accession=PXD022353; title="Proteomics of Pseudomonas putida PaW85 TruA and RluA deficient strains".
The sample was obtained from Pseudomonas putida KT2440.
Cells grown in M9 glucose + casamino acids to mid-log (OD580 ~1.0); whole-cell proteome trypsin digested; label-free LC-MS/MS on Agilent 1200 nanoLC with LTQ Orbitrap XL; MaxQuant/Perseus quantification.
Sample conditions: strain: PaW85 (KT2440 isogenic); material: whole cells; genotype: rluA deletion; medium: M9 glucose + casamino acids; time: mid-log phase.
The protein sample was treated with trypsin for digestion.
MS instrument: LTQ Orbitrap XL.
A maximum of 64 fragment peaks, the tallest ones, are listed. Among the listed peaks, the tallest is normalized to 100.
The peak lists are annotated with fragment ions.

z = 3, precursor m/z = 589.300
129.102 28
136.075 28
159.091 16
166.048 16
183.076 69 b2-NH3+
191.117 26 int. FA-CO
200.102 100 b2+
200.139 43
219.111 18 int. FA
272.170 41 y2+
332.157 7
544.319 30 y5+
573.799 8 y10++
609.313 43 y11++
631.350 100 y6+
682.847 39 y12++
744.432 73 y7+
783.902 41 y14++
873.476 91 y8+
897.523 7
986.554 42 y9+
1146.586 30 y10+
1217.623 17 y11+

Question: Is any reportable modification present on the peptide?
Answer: Affirmative: carbamidomethylation on C7.

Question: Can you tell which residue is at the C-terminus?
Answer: Arginine, symbol R.

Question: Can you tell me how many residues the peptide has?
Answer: 16 amino acid residues.

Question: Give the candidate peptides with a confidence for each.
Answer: AQTTFAC[Carbamidomethyl]IELSSGKPR, almost certain, 99%